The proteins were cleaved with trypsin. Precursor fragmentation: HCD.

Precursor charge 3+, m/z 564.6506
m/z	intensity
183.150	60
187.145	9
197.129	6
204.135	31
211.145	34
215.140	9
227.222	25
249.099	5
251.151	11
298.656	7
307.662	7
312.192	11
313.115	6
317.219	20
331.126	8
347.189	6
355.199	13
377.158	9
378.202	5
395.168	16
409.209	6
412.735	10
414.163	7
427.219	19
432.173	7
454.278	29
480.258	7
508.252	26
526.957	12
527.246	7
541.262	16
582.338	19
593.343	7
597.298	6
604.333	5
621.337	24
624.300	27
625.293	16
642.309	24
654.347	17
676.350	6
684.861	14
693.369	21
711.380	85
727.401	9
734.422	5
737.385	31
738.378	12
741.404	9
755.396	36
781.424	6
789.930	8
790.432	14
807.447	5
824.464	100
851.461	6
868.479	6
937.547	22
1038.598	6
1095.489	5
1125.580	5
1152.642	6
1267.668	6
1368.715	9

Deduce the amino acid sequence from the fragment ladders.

For the precursor at m/z 564.6506 in charge state 3+, the neutral mass is 1690.930 Da.

The y ions, taken from the C-terminus, build up from water plus a proton (19.018):
y2 204.135: +185.117 = a gap that could be G + K
y3 317.219: +113.084 = L/I
y4 454.278: +137.059 = H
y5 582.338: +128.060 = Q
y6 711.380: +129.042 = E
y7 824.464: +113.084 = L/I
y8 937.547: +113.083 = L/I
y9 1038.598: +101.051 = T
y10 1152.642: +114.044 = N
y11 1267.668: +115.026 = D
y12 1368.715: +101.047 = T
Step from the final y ion to the whole peptide (MH+): 323.22 = residues not identified by this step

Start at 1.007 (a proton) and follow the b series from the N-terminus:
b2 211.145: +210.138 = a gap that could be L/I + P
b? 654.347: +443.202 = residues not identified by this step
b? 755.396: +101.049 = T
b? 868.479: +113.083 = L/I

Across the two ladders, b 211.145 to the complement of y 1368.715: 113.08 = L/I

Result: (210.138 Da)LTDNTLLEQHL(185.117 Da), incomplete where a mass is shown. Read L as L or I.

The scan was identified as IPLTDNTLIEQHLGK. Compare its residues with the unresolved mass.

210.138 = IP (calculated 210.137)
185.117 = GK (calculated 185.116)
Its calculated mass is 1690.925 Da, and the precursor gives 1690.930.

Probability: 0.99
Annotated peaks:
mz,ion
183.150,a2
187.145,int(LT-28)
197.129,int(LT-18)
204.135,y2
211.145,b2
215.140,int(LT)
251.151,int(HL)
312.192,int(PLT)
313.115,int(TDN-18)
317.219,y3
331.126,int(TDN)
347.189,y6-18^2
377.158,int(EQH-18)
395.168,int(EQH)
412.735,y7^2
427.219,int(PLTD)
432.173,int(TDNT)
454.278,y4
508.252,int(IEQH)
526.957,y14^3
541.262,int(PLTDN)
582.338,y5
642.309,int(PLTDNT)
654.347,b6
676.350,y12-17^2
684.861,y12^2
693.369,y6-18
711.380,y6
727.401,a7
737.385,b7-18
741.404,y13^2
755.396,b7
781.424,y14-17^2
789.930,y14^2
790.432,y14^2+i
824.464,y7
868.479,b8
937.547,y8
1038.598,y9
1152.642,y10
1267.668,y11
1368.715,y12